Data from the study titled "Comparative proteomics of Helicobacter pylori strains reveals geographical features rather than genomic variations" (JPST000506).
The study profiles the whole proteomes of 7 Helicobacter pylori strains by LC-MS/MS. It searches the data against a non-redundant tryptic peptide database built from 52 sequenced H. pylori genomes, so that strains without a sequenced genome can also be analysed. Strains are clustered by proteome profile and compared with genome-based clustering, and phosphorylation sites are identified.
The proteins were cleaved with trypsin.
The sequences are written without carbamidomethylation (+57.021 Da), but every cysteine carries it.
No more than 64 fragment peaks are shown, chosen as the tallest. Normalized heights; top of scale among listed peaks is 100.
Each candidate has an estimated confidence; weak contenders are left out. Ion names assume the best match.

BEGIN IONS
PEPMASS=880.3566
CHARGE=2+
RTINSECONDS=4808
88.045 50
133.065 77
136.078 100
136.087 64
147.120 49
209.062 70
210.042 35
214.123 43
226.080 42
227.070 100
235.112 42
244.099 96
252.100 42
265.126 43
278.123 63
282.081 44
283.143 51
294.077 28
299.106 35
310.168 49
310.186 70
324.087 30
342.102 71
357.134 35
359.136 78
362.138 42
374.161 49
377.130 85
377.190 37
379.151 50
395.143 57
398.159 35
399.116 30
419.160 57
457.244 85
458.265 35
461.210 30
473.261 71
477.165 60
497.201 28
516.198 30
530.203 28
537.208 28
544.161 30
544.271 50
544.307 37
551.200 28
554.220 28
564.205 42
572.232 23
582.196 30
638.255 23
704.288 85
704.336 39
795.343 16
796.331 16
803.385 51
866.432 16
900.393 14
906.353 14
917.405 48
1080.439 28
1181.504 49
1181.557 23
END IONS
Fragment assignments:
* 136.078 = immonium Y
* 226.080 = b2-H2O
* 227.070 = b2-NH3
* 244.099 = b2
* 310.168 = y2
* 342.102 = b3-NH3
* 379.151 = internal TYN
* 398.159 = internal SFY
* 399.116 = b4-NH3
* 457.244 = y3
* 537.208 = internal YNVC
* 544.271 = y4
* 704.288 = y5
* 803.385 = y6
* 900.393 = y7-NH3
* 917.405 = y7
* 1080.439 = y8
* 1181.504 = y9
Candidates:
1. DQDGYTYNVCSFYK (confidence 0.99)
Modifications: only the fixed ones
Calculated monoisotopic mass: 1758.7196 Da
Precursor error: -11.9 ppm
Share of listed intensity explained: 34%
Bond coverage: 9 of 13
Order not shown by the fragments: D1-Q2, D3-Y5, Y13-K14